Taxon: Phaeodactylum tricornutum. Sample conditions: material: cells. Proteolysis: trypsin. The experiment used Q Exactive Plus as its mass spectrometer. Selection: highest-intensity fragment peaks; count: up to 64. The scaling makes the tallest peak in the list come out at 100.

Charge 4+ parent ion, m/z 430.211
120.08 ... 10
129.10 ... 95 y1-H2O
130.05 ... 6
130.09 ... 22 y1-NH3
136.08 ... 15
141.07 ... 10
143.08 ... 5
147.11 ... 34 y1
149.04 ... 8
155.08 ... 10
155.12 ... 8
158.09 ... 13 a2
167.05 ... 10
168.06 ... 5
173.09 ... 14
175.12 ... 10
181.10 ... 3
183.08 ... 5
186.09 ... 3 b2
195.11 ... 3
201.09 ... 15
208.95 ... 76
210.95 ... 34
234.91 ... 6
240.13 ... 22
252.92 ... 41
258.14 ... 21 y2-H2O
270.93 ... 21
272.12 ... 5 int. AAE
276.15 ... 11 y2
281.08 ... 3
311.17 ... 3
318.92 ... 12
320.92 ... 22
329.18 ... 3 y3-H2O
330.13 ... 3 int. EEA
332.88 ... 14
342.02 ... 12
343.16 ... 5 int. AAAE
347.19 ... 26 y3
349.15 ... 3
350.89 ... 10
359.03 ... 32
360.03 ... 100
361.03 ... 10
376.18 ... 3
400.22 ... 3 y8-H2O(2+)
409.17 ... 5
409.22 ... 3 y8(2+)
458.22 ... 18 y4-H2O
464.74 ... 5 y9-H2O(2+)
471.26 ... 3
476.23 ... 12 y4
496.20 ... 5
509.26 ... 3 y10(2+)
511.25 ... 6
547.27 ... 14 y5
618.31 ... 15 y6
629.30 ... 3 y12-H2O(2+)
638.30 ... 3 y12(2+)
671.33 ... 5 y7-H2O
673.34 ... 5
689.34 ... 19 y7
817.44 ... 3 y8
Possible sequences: {"NAEKEEAEKAAAEAEK": "confident, 99%"}
PTMs: none
Molecular formula: C70H116N20O30
Explained intensity: 37%
Backbone bonds with an ion: 11 of 15
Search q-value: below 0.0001
Source protein: Coatomer subunit beta (COPbeta, B7FZV8)
Position in protein: 512-527
Taxon: Phaeodactylum tricornutum
Order not shown by the fragments: N1-A2, E3-K4, A7-E8